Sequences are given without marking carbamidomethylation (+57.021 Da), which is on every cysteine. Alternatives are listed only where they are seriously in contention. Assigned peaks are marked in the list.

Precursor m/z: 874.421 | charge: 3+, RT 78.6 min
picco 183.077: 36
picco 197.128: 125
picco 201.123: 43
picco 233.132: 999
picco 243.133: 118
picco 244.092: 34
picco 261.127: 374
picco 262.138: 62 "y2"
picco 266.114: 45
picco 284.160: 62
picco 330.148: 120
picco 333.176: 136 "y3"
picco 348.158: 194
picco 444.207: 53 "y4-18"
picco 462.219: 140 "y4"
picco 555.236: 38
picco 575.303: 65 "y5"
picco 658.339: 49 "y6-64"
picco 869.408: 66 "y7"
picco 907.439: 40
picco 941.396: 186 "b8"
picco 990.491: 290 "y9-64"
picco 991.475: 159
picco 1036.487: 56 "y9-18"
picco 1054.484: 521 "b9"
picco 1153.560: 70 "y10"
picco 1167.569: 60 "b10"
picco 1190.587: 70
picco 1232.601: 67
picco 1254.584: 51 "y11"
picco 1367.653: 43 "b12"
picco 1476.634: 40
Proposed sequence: MISLQSDQLLEATVGQFM[+15.9949]IEADK + a potassium ion in place of a proton (+37.956 Da) (site open) (40%)
Neutral mass: 2620.241 Da

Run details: The origin of the sample is Bacillus subtilis subsp. subtilis str. 168. Experimental condition: strain: 168; material: affinity pull-down eluate; extract: SDS-PAGE gel band, in-gel trypsin digest. Enzyme used for proteolysis: trypsin. Fragmentation technique: HCD.